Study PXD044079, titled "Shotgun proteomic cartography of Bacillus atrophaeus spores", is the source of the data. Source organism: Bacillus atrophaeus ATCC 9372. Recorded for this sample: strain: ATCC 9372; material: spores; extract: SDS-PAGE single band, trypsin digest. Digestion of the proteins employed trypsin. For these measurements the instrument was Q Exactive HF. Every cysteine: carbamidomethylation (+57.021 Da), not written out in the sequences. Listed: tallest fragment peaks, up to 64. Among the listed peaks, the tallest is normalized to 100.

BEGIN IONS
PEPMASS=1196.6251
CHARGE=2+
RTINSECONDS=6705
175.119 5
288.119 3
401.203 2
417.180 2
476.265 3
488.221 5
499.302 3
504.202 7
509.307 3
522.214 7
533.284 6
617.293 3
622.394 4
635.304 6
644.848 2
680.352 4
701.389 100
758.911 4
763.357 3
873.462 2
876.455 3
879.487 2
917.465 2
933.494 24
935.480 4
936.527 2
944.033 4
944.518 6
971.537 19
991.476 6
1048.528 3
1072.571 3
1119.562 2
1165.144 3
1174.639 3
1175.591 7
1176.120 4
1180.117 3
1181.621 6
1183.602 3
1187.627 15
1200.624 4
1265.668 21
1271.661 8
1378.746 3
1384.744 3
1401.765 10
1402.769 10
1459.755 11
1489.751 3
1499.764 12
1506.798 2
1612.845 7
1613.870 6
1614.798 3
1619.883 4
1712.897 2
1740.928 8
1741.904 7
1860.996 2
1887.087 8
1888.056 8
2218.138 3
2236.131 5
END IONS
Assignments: y1 175.12; y4 476.27; y5 533.28; y6 680.35; y9 933.49; y12++ 644.85; y13 1401.77; y13++ 701.39; y14++ 758.91; y16++ 879.49; y18++ 971.54; b5 522.21; b6 635.30; b7 763.36; b8 876.46; b9 991.48; b11 1175.59; b13 1459.76; b16 1712.90; b21 2218.14; y10-NH3 1072.57; y11-NH3 1200.62; y12-NH3 1271.66; y13-NH3 1384.74; y14-NH3 1499.76; y15-NH3 1612.85; y16-NH3 1740.93; b5-H2O 504.20; b6-H2O 617.29; precursor-H2O++ 1187.63; SEA internal 288.12; SEAI internal 401.20; y13 isotope 1402.77
Assignment: SFSEAIQIDLAQRPGVFGPFGR (very high, 99%)
Monoisotopic mass: 2391.2335 Da
Error: +0.9 ppm
Cleavages seen: 13 of 21
Protein's organism: Bacillus atrophaeus
Order not fixed by the main ion series: S1-E4, Q12-R13, P14-V16, P19-G21